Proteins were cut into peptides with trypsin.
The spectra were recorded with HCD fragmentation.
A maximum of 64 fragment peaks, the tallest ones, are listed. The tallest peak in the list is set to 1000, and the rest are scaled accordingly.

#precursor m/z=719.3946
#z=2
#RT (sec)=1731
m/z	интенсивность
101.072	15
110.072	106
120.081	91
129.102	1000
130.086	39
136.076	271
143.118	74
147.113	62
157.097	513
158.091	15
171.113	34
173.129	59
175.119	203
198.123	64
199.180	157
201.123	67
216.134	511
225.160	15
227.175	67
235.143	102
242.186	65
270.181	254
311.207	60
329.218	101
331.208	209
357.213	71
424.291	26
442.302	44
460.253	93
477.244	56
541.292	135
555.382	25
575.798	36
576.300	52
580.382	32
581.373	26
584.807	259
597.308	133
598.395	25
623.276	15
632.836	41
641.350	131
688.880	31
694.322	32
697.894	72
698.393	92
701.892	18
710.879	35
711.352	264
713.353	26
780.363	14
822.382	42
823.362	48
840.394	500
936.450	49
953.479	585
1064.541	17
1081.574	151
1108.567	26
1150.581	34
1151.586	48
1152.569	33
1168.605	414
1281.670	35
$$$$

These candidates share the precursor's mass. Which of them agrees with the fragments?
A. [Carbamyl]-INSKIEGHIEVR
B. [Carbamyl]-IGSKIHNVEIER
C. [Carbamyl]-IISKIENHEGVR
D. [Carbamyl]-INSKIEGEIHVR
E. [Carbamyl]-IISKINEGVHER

Answer: C

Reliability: 99%
Fragment matches: imm(H) 110.072, a1 129.102, b1 157.097, y1-NH3 158.091, int IS-CO 173.129, y1 175.119, int SK-H2O 198.123, int IS 201.123, int SK 216.134, a2 242.186, b2 270.181, a3 329.218, y3 331.208, b3 357.213, int ISKI 442.302, y4 460.253, y8^2 477.244, y9^2 541.292, y10-H2O^2 575.798, b5-H2O 580.382, y10^2 584.807, y5 597.308, b5 598.395, y11-NH3^2 632.836, y11^2 641.350, y6-NH3 694.322, prec-NH3^2 710.879, y6 711.352, y7-H2O 822.382, y7-NH3 823.362, y7 840.394, y8-NH3 936.450, y8 953.479, y9-NH3 1064.541, y9 1081.574, y10-NH3 1151.586, y10 1168.605